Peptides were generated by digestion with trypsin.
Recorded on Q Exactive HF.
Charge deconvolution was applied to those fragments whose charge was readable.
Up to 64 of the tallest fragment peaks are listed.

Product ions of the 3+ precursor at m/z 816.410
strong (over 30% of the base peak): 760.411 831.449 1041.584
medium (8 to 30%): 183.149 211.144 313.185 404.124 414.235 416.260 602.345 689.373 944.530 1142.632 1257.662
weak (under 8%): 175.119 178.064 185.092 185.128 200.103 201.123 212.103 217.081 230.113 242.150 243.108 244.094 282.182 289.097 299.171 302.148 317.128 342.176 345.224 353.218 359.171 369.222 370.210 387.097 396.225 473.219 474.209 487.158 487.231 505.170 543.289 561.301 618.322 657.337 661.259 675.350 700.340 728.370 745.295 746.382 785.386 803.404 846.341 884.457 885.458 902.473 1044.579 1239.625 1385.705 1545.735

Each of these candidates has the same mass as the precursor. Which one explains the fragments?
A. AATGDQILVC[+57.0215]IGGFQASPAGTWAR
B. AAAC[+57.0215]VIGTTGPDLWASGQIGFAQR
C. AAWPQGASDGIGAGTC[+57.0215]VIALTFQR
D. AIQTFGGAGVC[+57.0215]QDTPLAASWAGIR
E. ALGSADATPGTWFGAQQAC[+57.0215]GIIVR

D
Matched b and y ions by option: 1 for A, 2 for B, 1 for C, 22 for D and 4 for E.

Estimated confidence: very strong, 99%
Fragment matches: {"y(1) +R": 175.12, "y(3) +GI": 345.22, "y(4) +A": 416.26, "y(5) +W": 602.35, "y(6) +S": 689.37, "y(7) +A": 760.41, "y(8) +A": 831.45, "y(9) +L": 944.53, "y(10) +P": 1041.58, "y(11) +T": 1142.63, "y(12) +D": 1257.66, "y(13) +Q": 1385.71, "y(14) +C[+57.0215]": 1545.74, "b(2) +AI": 185.13, "b(3) +Q": 313.19, "b(4) +T": 414.24, "b(5) +F": 561.30, "b(6) +G": 618.32, "b(7) +G": 675.35, "b(8) +A": 746.38, "b(9) +G": 803.40, "b(10) +V": 902.47, "b(4)-H2O": 396.23, "b(5)-H2O": 543.29, "b(7)-H2O": 657.34, "b(8)-H2O": 728.37, "b(9)-H2O": 785.39, "b(10)-H2O": 884.46, "int. PL-CO": 183.15, "int. PL": 211.14, "int. QT-H2O": 212.10, "int. DT": 217.08, "int. QT": 230.11, "int. IQ": 242.15, "int. GGAG": 243.11, "int. QD": 244.09, "int. PLA": 282.18, "int. C[+57.0215]Q": 289.10, "int. GVC[+57.0215]": 317.13, "int. PLAA": 353.22, "int. C[+57.0215]QD": 404.12, "int. C[+57.0215]QDT": 505.17}